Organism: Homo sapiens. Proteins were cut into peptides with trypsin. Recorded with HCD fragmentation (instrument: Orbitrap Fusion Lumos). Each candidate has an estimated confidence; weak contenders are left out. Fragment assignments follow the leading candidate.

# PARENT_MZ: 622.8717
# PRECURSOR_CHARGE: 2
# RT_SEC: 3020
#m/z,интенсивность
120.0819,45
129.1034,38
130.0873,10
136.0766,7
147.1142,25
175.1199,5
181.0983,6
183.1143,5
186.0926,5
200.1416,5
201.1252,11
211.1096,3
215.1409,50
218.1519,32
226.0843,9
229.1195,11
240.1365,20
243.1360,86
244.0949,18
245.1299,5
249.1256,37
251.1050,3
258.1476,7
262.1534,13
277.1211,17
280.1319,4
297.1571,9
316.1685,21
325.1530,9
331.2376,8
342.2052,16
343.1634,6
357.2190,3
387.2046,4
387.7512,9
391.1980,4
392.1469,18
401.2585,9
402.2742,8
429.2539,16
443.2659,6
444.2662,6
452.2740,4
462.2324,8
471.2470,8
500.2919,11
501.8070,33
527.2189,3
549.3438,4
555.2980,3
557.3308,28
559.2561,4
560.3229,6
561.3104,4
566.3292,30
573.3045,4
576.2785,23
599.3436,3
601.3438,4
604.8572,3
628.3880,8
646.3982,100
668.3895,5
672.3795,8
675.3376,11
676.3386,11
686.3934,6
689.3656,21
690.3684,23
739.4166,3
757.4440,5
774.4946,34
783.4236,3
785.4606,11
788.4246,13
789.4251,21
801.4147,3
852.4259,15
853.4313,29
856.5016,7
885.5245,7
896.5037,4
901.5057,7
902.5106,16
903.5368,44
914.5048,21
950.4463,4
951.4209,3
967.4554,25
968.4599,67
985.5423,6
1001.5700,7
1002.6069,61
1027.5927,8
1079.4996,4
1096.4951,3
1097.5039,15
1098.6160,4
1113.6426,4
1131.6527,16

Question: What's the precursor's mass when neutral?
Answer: From (m/z − 1.00728) × 2 we get 1243.729 Da.

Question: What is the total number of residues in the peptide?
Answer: 11 amino acid residues.

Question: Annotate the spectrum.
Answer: 120.0819 [immonium F], 129.1034 [y1-H2O], 130.0873 [y1-NH3], 147.1142 [y1], 200.1416 [y2-H2O], 201.1252 [y2-NH3], 211.1096 [int(EV-H2O)], 215.1409 [a2], 218.1519 [y2], 229.1195 [int(EV)], 240.1365 [int(EK-H2O)], 243.1360 [b2], 245.1299 [int(PF)], 258.1476 [int(EK)], 316.1685 [int(PFA)], 331.2376 [y3], 342.2052 [b3], 357.2190 [int(VEK)], 387.7512 [y7^2+], 402.2742 [y4], 429.2539 [int(PFAI)], 443.2659 [y8-H2O^2+], 444.2662 [int(KPFA)], 452.2740 [y8^2+], 471.2470 [b4], 500.2919 [int(PFAIA)], 501.8070 [y9^2+], 549.3438 [y5], 566.3292 [y10^2+], 599.3436 [b5], 646.3982 [y6], 774.4946 [y7], 885.5245 [y8-H2O], 896.5037 [b8-H2O], 903.5368 [y8], 914.5048 [b8], 1002.6069 [y9], 1027.5927 [b9], 1113.6426 [y10-H2O], 1131.6527 [y10]

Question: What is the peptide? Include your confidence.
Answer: {"IEVEKPFAIAK": 0.99}
Likely also present: FEDYLNAESR, 2+, precursor 622.29. Ions: 175.1199 [y1], 262.1534 [y2], 277.1211 [b2], 391.1980 [y3], 392.1469 [b3], 462.2324 [y4], 576.2785 [y5], 689.3656 [y6], 852.4259 [y7], 967.4554 [y8], 1096.4951 [y9]